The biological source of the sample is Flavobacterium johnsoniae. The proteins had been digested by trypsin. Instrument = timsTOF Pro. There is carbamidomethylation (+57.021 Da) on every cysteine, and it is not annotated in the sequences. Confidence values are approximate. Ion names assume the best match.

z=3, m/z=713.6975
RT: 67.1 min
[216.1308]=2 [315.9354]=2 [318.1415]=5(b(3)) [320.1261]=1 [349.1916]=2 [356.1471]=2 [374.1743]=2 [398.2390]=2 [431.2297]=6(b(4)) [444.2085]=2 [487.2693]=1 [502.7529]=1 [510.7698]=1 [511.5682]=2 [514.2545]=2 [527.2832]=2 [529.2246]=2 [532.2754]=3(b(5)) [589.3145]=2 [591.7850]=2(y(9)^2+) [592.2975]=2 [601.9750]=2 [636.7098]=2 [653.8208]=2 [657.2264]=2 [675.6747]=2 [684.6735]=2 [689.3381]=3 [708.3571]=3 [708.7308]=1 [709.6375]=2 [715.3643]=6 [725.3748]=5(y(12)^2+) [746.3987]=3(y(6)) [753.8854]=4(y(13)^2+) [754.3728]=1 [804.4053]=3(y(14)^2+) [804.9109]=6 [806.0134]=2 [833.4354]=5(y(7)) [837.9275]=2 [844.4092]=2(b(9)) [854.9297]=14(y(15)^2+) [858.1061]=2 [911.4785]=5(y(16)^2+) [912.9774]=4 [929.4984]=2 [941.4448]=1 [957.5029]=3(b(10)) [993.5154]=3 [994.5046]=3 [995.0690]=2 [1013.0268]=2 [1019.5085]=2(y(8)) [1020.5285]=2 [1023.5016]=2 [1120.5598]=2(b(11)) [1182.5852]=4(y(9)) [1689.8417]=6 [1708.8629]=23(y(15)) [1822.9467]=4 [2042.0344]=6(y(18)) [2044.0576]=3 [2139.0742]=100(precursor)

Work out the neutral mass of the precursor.
A neutral mass of 2138.071 Da follows from (m/z − 1.00728) × 3.

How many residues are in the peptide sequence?
It has 19 residues.

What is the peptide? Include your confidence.
#1 PGYLTTGPGIYWSKDENLK 99%

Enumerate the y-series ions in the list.
y6, y7, y8, y9, y12, y13, y14, y15, y16 and y18.

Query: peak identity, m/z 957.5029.
Ion: b(10). m/z: 957.5029. Corresponds to the first 10 residues (PGYLTTGPGI), charge 1+.

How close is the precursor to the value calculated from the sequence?
By calculation the m/z is 713.6967, which means an error of +1.1 ppm.

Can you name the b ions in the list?
b3, b4, b5, b9, b10 and b11.